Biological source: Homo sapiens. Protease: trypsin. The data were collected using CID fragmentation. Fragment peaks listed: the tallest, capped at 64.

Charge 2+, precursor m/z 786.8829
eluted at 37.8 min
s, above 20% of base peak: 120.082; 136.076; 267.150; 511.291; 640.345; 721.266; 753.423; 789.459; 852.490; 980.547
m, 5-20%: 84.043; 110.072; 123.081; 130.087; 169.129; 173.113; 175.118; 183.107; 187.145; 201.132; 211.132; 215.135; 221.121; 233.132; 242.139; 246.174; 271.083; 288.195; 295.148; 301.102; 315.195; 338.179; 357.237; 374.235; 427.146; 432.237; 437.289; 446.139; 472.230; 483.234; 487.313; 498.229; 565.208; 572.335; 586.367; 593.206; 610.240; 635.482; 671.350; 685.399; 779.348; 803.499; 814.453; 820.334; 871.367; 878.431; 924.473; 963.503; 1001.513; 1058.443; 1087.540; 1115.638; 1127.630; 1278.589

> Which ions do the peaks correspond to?
374.235 (y3) | 511.291 (y4) | 640.345 (y5) | 753.423 (y6) | 852.490 (y7) | 980.547 (y8) | 1127.630 (y9) | 295.148 (b2) | 446.139 (b3) | 593.206 (b4) | 721.266 (b5) | 820.334 (b6) | 130.087 (y1-NH3) | 267.150 (a2) | 565.208 (a4) | 84.043 (imm. E-H2O) | 110.072 (imm. H) | 120.082 (imm. F)

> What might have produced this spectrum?
FFC[Trioxidation]FQVLEHQVK
Confidence: 0.90

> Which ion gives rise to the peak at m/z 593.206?
m/z 593.206 is due to b4, that is, the first 4 residues (FFCF), charge 1+.

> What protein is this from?
Exportin-T (XPOT, O43592), residues 54 to 65.

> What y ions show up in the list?
y3, y4, y5, y6, y7, y8 and y9.